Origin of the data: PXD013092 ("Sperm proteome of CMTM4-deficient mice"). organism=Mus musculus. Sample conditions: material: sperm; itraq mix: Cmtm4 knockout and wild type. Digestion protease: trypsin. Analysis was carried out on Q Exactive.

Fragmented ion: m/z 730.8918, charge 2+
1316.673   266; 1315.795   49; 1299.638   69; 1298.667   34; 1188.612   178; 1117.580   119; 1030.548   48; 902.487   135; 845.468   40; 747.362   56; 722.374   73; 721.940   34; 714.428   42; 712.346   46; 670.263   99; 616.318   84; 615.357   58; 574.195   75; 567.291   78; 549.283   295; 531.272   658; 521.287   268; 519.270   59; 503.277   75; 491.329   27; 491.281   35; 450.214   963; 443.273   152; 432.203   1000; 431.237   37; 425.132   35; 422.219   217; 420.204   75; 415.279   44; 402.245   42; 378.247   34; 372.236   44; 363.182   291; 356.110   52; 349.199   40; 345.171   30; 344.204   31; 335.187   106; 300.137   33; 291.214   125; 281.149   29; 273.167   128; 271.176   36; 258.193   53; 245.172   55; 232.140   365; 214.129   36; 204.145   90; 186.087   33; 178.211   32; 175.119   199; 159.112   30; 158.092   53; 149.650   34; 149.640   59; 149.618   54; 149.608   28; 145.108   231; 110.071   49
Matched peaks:
tag ion	145.108
y1	175.119
y12	1188.612
y9	902.487
b1	273.167
y11	1117.580
b5	616.318
precursor-NH3(2+)	722.374
y6	615.357
b6	747.362
a1	245.172
y1-NH3	158.092
y10	1030.548
y7	714.428
y8	845.468
y7-NH3(2+)	349.199
b3	431.237
b2	344.204
Matches:
  [+144.1021]-QASQGMVGQLAAR 99%
Modified residues: an iTRAQ 4-plex tag on the N-terminus; Formula: C57[13C]3H105N20[15N]O19S; Share of listed intensity explained: 20%; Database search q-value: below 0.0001; Observed mass: 1459.769 Da; Residues whose order the peaks leave open: G8-A12